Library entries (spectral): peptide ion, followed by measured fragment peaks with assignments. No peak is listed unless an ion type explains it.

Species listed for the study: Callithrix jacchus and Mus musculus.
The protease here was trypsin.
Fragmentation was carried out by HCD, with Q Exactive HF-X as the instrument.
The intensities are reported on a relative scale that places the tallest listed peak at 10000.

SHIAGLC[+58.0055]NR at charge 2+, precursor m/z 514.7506
(86.0968, 2395) = Imm-L/I
(110.0716, 1829) = Imm-H
(112.0874, 479) = Imm-R-NH3
(158.0918, 407) = y1-NH3
(175.1189, 4839) = y1
(197.1034, 1102) = a2
(207.0890, 410) = b2-H2O
(223.1559, 486) = int HI-CO
(225.0981, 10000) = b2
(251.1503, 475) = int HI
(320.1721, 374) = b3-H2O
(338.1817, 2367) = b3
(409.2183, 337) = b4
(620.2812, 1437) = y5
(691.3181, 3978) = y6
(804.4029, 2837) = y7
How sure: highly likely

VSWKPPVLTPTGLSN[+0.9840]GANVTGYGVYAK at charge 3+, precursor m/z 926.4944
(218.1497, 1730) = y2
(238.1183, 2826) = int PTG-H2O
(256.1292, 2620) = int PTG
(355.1739, 2312) = b3-H2O
(369.2132, 1643) = int PTGL
(381.2119, 4308) = y3
(407.2642, 2290) = int PPVL
(508.3103, 3334) = int PPVLT
(537.3016, 3196) = y5
(757.3897, 4380) = y7
(794.4656, 1693) = b7
(858.4340, 10000) = y8
(885.4432, 2622) = y18^2
(907.5466, 3172) = b8
(957.5090, 3152) = y9
(1008.5891, 7508) = b9
(1071.5415, 4580) = y10
(1142.5831, 2216) = y11
(1199.6017, 5004) = y12
(1206.6710, 1856) = b11
(1263.6871, 3216) = b12
(1314.6278, 5820) = y13
(1401.6609, 7952) = y14
How sure: almost certain

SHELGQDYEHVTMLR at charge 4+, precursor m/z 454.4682
(136.0757, 9109) = Imm-Y
(175.1187, 6947) = y1
(225.0983, 8262) = b2
(288.2025, 3283) = y2
(354.1408, 10000) = b3
(378.7129, 2506) = y6^2
(419.2446, 1631) = y3
(449.2162, 7979) = b4-H2O
(467.2250, 2558) = b4
(520.2898, 8206) = y4
(524.2483, 3085) = b5
(619.3618, 6628) = y5
(756.4192, 3719) = y6
How sure: almost certain

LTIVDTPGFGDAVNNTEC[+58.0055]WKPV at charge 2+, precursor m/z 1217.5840
(185.1645, 878) = int IV-CO
(187.1438, 1495) = a2
(197.1279, 1869) = b2-H2O
(213.1595, 834) = int IV
(215.1386, 10000) = b2
(217.0816, 1353) = int DT
(310.2117, 9360) = b3-H2O
(314.2060, 952) = int TIV
(315.1802, 2098) = int WK
(316.1503, 1575) = int VDT
(328.1855, 1500) = int IVD
(328.2236, 2124) = b3
(343.2331, 2448) = y3
(348.0997, 966) = int C[+58.0055]W
(399.2962, 1343) = a4
(413.2021, 2164) = int VDTP
(427.2910, 1270) = b4
(429.2336, 1660) = int TIVD
(474.1952, 1920) = int PGFGD
(476.1935, 782) = int C[+58.0055]WK
(524.3077, 682) = b5-H2O
(542.3206, 1125) = b5
(545.2347, 634) = int PGFGDA
(625.3529, 1731) = b6-H2O
(643.3642, 1827) = b6
(690.3268, 873) = y5
(819.3611, 648) = y6
(896.4091, 1012) = y16^2
(920.4180, 723) = y7
(1034.4515, 1205) = y8
(1148.4963, 1954) = y9
(1318.6040, 1420) = y11
(1490.6520, 2111) = y13
(1637.7074, 586) = y14
(1694.7635, 918) = y15
(1774.7692, 1055) = y16-NH3
(1791.8048, 8198) = y16
(1892.8510, 1089) = y17
(2007.8754, 1362) = y18
How sure: almost certain